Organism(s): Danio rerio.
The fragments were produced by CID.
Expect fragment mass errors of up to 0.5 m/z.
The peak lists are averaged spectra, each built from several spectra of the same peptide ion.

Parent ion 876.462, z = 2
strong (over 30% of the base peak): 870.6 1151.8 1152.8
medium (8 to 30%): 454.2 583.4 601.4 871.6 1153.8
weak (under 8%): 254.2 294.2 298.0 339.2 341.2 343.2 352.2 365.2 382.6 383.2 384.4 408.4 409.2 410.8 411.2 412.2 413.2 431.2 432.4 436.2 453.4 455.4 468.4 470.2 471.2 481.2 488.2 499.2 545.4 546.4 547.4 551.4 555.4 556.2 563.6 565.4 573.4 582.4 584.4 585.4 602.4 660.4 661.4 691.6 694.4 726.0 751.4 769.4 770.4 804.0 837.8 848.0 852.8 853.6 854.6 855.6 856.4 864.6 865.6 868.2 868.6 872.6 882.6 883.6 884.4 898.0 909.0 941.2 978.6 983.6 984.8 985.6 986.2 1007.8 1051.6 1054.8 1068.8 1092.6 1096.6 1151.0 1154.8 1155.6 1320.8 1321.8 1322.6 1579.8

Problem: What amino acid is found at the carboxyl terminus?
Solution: Residue: arginine (R).

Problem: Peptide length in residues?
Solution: The peptide is 17 residues long.

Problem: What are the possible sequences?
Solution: GDEEGIPAIPIDISGIR 99%

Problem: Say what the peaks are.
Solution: y11 = 1151.8, y8 = 870.6, y11 M+1 = 1152.8, y8 M+1 = 871.6, b6-18 = 583.4, b6 = 601.4, b9 = 882.6, b6 M+1 = 602.4, y4 = 432.4, b6-18 M+1 = 584.4, b9 M+1 = 883.6, y6 = 660.4, b5-18 = 470.2, b8 = 769.4, b8-18 = 751.4, y5 = 545.4, b5 = 488.2, b9-18 = 864.6, a6 = 573.4, y13 = 1321.8, b11 = 1092.6, b9-18 M+1 = 865.6, b13 = 1320.8

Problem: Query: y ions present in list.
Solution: y4, y5, y6, y8, y11 and y13.

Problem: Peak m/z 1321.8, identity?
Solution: What appears at m/z 1321.8 is y13, namely the last 13 residues (GIPAIPIDISGIR), charge 1+.

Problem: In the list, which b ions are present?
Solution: b5, b6, b8, b9, b11 and b13.